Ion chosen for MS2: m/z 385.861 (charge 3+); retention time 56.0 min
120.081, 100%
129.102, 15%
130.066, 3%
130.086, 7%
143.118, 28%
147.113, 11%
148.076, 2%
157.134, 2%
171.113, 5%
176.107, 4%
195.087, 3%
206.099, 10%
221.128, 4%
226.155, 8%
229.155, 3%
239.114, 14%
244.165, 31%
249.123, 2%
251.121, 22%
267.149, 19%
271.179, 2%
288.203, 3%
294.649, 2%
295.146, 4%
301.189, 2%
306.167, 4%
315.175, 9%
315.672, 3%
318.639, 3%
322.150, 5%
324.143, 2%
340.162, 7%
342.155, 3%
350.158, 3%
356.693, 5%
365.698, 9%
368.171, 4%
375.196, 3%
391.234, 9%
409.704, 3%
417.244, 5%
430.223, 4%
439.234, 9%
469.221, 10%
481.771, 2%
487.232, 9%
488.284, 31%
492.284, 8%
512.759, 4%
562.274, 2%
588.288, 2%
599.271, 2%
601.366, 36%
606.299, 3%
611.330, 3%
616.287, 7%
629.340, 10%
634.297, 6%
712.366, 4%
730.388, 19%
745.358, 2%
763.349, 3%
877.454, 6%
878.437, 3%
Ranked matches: {"MFFTHTFPK": "99%"}
Mods: none | Monoisotopic mass: 1154.5583 Da | Specificity: one end was not made by the enzyme | Residues the ladder does not order: M1-F2
What each peak is: Imm-F at 120.081, y(1)-H2O at 129.102, y(1)-NH3 at 130.086, y(1) at 147.113, int(FT-CO) at 221.128, y(2)-H2O at 226.155, int(TH) at 239.114, y(2) at 244.165, int(FT) at 249.123, a(2) at 251.121, int(FF-CO) at 267.149, int(FF) at 295.146, y(5)-H2O²⁺ at 306.167, y(5)²⁺ at 315.175, int(THT-H2O) at 322.150, int(THT) at 340.162, y(6)-H2O²⁺ at 356.693, y(6)²⁺ at 365.698, y(3) at 391.234, y(7)-H2O²⁺ at 430.223, y(7)²⁺ at 439.234, int(FTHT) at 487.232, y(4) at 492.284, y(5)-H2O at 611.330, y(5) at 629.340, y(6) at 730.388, y(7) at 877.454

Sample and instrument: Biological source: Homo sapiens. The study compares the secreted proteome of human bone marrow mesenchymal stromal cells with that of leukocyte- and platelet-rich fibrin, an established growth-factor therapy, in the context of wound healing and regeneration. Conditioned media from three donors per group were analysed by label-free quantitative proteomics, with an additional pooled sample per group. Sample details: material: L-PRF conditioned medium; extract: conditioned medium, 3 kDa ultrafiltration. Digestion was done with trypsin. Mass spectrometer: LTQ Orbitrap Elite. Fragmentation method: HCD.